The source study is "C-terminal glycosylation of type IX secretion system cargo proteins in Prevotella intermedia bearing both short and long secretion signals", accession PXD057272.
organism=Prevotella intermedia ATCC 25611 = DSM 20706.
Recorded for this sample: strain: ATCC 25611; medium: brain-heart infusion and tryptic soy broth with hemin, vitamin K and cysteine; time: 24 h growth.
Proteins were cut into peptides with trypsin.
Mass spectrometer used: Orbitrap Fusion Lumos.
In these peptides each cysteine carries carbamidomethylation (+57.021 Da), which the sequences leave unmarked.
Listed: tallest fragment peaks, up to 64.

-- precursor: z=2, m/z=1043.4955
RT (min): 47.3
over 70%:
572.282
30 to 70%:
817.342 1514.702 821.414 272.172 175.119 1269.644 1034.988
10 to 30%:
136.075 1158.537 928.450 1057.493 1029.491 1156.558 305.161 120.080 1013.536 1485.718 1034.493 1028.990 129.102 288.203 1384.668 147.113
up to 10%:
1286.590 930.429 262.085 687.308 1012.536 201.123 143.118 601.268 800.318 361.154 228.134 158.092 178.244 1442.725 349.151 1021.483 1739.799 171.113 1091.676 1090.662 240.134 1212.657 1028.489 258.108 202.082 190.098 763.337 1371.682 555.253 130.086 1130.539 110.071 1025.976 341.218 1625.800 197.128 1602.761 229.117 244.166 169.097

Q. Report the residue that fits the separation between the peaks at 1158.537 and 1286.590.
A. Delta = 128.053; match: glutamine (Q) (residue mass 128.059).

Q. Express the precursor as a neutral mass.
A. 2084.976 Da. Working: subtract the proton mass 1.00728 from the m/z, then multiply by 2.

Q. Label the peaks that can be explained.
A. 175.119 [y1+ +R]; 572.282 [y4+ +SYF]; 687.308 [y5+ +D]; 928.450 [y7+ +QI]; 1057.493 [y8+ +E]; 1156.558 [y9+ +V]; 1269.644 [y10+ +L]; 1384.668 [y11+ +D]; 1485.718 [y12+ +T]; 821.414 [y13++ +R]; 202.082 [b2+ +SN]; 601.268 [b5+ +QDR]; 817.342 [b7+ +TD]; 930.429 [b8+ +L]; 1029.491 [b9+ +V]; 1158.537 [b10+ +E]; 1286.590 [b11+ +Q]; 1514.702 [b13+ +ID]; 158.092 [y1-NH3+]; 305.161 [y2-NH3+]; 555.253 [y4-NH3+]; 800.318 [b7-NH3+]; 1130.539 [a10+]; 1034.493 [prec-H2O++]; 1034.988 [prec-NH3++]; 201.123 [internal-DL-CO]; 229.117 [internal-DL]; 258.108 [internal-EQ]; 120.080 [Imm-F]; 136.075 [Imm-Y]

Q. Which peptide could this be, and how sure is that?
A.
1) SNQDRTDLVEQIDSYFR [secure, 99%]